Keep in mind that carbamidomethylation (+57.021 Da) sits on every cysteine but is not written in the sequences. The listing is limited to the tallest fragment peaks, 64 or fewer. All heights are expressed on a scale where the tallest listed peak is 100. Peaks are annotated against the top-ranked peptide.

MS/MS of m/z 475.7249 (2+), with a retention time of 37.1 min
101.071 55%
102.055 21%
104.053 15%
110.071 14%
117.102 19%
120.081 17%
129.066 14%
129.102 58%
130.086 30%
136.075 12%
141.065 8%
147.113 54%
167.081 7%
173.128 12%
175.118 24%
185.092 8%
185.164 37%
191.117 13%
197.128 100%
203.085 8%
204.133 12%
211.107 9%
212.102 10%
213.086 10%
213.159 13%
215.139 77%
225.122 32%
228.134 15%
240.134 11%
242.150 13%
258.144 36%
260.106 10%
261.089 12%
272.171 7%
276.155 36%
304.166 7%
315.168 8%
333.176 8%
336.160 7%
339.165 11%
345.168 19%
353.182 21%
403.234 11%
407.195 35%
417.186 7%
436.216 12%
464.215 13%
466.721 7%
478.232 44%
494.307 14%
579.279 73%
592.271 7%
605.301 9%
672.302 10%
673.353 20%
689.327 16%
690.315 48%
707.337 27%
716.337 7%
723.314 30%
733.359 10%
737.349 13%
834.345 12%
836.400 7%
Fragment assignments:
147.113 y1 +K
204.133 y2 +G
333.176 y3 +E
464.215 y4 +M
592.271 y5 +Q
723.314 y6 +M
228.134 b2 +VQ
129.102 y1-H2O
130.086 y1-NH3
315.168 y3-H2O
834.345 y7-NH3
417.186 y7-H2O++
211.107 b2-NH3
466.721 precursor-H2O++
101.071 imm(Q)
102.055 imm(E)
104.053 imm(M)
Match: VQMQMEGK
Assignment confidence: 99%
Close rivals: n/a
Modifications: none; Chemical formula: C38H67N11O13S2; Protein's organism: Mus musculus
Another precursor seems to contribute: ELQTAMEK (2+), giving y2 276.155, y3 407.195, y4 478.232, y5 579.279, y6 707.337

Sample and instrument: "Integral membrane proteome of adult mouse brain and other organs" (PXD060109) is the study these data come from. Sample origin: Mus musculus. Protease: trypsin.